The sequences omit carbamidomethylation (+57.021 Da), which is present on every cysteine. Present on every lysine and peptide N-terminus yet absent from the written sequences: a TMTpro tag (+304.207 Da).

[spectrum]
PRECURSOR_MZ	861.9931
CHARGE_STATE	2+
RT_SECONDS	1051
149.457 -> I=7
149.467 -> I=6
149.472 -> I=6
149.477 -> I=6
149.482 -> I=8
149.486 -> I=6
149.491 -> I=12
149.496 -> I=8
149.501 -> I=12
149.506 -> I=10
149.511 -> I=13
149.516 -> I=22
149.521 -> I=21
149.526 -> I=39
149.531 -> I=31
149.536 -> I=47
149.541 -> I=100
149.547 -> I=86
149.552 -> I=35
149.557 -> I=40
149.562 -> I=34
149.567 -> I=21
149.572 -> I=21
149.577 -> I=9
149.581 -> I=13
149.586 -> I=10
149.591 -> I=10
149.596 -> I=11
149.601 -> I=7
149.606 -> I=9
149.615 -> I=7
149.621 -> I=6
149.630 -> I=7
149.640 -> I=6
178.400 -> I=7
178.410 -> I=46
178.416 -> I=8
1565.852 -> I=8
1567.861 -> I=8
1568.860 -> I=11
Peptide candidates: {"PFSNSHNALK": "60%"}
Precursor neutral mass: 1721.972 Da
Fragment ions: none

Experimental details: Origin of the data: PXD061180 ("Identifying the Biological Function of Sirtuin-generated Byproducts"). Sampled organism(s): Homo sapiens. Digestion of the proteins employed trypsin. Mass spectrometer: Orbitrap Fusion Lumos. Fragmentation method: HCD.